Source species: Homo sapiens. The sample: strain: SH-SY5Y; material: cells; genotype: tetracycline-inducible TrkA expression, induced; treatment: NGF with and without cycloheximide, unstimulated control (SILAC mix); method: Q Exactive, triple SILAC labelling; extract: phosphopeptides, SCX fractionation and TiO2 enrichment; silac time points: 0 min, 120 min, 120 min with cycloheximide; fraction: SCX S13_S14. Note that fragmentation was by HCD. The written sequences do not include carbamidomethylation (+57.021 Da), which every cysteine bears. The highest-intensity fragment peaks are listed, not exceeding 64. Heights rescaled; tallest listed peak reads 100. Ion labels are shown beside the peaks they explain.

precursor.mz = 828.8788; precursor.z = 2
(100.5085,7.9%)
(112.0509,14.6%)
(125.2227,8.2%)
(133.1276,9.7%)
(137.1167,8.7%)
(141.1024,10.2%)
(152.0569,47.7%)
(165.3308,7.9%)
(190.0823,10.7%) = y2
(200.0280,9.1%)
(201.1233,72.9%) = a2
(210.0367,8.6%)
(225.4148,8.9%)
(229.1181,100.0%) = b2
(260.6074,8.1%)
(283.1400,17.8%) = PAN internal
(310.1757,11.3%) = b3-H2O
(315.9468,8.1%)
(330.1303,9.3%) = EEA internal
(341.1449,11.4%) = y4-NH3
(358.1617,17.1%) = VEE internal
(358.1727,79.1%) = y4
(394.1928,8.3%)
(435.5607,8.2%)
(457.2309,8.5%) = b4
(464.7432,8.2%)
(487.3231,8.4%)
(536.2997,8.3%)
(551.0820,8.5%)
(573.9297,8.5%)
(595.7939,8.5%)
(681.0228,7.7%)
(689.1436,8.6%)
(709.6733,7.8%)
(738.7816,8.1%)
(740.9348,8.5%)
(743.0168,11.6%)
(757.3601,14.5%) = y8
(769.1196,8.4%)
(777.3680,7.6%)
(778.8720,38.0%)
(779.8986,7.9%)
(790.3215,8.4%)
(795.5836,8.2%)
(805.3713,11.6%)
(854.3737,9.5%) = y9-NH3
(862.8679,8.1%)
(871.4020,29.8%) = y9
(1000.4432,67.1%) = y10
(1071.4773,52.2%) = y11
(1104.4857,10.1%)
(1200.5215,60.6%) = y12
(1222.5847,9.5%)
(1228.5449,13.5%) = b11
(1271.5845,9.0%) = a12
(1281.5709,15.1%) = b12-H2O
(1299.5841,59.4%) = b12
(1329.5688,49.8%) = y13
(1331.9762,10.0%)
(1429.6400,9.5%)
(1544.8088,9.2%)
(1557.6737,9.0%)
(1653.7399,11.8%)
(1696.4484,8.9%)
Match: EVVEEAENGRDAPANG
Probability correct: 99%
Close rivals: none
Modifications: none | Calculated monoisotopic mass: 1655.7387 Da | Cleavages seen: 10 of 15 | From protein: Prothymosin alpha (PTMA, P06454) | Location: 22-37 | Species: Homo sapiens